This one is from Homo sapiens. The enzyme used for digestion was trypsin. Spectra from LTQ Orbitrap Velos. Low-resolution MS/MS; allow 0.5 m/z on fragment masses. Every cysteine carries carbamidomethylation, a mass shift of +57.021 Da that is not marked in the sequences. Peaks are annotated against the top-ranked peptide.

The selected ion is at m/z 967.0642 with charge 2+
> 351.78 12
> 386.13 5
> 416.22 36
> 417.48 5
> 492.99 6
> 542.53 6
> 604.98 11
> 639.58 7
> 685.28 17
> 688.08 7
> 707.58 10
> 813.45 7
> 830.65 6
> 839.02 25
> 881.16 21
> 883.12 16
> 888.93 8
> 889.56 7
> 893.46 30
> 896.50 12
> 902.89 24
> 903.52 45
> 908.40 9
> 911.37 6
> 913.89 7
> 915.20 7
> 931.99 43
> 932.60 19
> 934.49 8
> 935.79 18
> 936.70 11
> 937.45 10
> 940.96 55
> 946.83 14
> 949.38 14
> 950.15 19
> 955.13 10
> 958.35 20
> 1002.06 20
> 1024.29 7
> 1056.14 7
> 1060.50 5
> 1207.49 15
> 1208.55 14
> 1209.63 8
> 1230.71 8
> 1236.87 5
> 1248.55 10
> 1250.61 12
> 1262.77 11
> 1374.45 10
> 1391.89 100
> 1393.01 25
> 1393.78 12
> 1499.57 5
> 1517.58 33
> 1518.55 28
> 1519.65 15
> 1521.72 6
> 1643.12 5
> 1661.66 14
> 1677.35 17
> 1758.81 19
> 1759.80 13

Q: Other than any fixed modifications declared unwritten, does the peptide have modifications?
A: The answer is no.

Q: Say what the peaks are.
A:
ion	m/z
y3+	416.22
y6+	685.28
y7+	813.45
y16++	839.02
b9-NH3+	893.46
y17++	902.89
y8-H2O+	908.40
y11+	1207.49
y11+ M+1	1208.55
b12-H2O+	1230.71
b12+	1248.55
y13+	1391.89
y13+ M+1	1393.01
b15-H2O+	1499.57
b15+	1517.58
b15+ M+1	1518.55
b17+	1758.81
b17+ M+1	1759.80

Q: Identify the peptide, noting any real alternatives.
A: KKGVEPSPSPIKPGDIKR
Assignment confidence: confident, 99%

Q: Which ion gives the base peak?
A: Assignment for m/z 1391.89: y13+, i.e. the last 13 residues (PSPSPIKPGDIKR), charge 1+.

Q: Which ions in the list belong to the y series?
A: y3, y6, y7, y11, y13, y16 and y17.

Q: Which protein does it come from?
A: Ubiquitin recognition factor in ER-associated degradation protein 1 (UFD1, Q92890), residues 239 to 256.

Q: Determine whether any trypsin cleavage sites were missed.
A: 3, on the C-terminal side of K1, K2 and K17.